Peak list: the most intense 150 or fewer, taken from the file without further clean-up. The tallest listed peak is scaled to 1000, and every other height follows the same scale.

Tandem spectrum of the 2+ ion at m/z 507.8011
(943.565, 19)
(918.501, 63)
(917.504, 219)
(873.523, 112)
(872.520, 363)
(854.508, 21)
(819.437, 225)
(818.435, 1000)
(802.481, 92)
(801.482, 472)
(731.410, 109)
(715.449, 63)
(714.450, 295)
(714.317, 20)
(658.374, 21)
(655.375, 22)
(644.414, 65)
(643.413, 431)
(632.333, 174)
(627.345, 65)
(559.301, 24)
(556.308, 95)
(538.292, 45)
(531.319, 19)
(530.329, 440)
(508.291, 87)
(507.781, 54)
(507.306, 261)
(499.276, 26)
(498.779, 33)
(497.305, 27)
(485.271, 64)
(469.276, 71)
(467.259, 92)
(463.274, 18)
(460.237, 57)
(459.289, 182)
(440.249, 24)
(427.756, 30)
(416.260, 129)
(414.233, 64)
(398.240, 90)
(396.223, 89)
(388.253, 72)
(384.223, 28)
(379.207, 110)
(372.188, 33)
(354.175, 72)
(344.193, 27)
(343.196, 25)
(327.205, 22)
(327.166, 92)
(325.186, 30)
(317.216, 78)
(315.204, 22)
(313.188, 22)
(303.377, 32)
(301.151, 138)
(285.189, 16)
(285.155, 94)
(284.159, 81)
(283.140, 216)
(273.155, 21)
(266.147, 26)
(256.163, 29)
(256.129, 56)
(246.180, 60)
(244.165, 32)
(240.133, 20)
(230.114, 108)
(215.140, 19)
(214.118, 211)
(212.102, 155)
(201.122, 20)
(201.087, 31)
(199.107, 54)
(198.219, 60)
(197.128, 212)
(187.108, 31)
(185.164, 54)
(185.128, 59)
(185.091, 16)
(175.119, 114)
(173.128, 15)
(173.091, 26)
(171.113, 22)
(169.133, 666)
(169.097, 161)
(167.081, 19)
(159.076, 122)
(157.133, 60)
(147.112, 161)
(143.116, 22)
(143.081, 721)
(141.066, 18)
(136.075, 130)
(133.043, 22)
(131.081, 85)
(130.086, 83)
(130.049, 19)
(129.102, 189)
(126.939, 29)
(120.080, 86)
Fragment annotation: 129.102: y1-H2O+; 130.086: y1-NH3+; 131.081: AS-CO internal; 141.066: AS-H2O internal; 143.081: b2+; 143.116: AV-CO internal; 147.112: y1+; 157.133: AL-CO internal; 159.076: AS internal; 171.113: AV internal; 185.128: AL internal; 212.102: AAS-H2O internal; 214.118: b3+; 230.114: AAS internal; 246.180: y2+; 256.163: ALA internal; 273.155: a4+; 283.140: b4-H2O+; 285.155: AAAA internal; 301.151: b4+; 313.188: AAAV internal; 317.216: y3+; 327.205: ALAA internal; 343.196: ASAL internal; 344.193: a5+; 354.175: b5-H2O+; 372.188: b5+; 388.253: y4+; 427.756: y10-H2O++; 459.289: y5+; 463.274: y11-H2O++; 467.259: b6-H2O+; 485.271: b6+; 530.329: y6+; 538.292: b7-H2O+; 556.308: b7+; 627.345: b8+; 643.413: y7+; 644.414: y7+ isotope; 714.450: y8+; 715.449: y8+ isotope; 801.482: y9+; 802.481: y9+ isotope; 854.508: y10-H2O+; 872.520: y10+; 873.523: y10+ isotope
Putative IDs:
- AAASALAAAAVK: secure, 99%
Elemental formula: C44H79N13O14
Matched intensity: 53%
Cleavages seen: 10 of 11
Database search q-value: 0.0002
From protein: SWI/SNF complex subunit SMARCC2 (SMARCC2, A0A2B4SQ03)
Species: Stylophora pistillata
Stretches of unproven order: none

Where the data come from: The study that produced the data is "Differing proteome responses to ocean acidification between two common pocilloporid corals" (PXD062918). Sample: Stylophora pistillata. Tissue lysed in 5% SDS buffer with grinding and sonication, reduced (DTT), alkylated (IAA), ethanol-precipitated, digested with trypsin, C18 SPE desalted; label-free LC-MS/MS on Q Exactive HF (P. damicornis) and Orbitrap Fusion Lumos. Recorded for this sample: material: whole body tissue; treatment: seawater pCO2 ~940 ppm; time: 62 days; medium: seawater at 28 C; method: Q Exactive HF, label-free. Protein cleavage by trypsin. How were the ions fragmented? By HCD.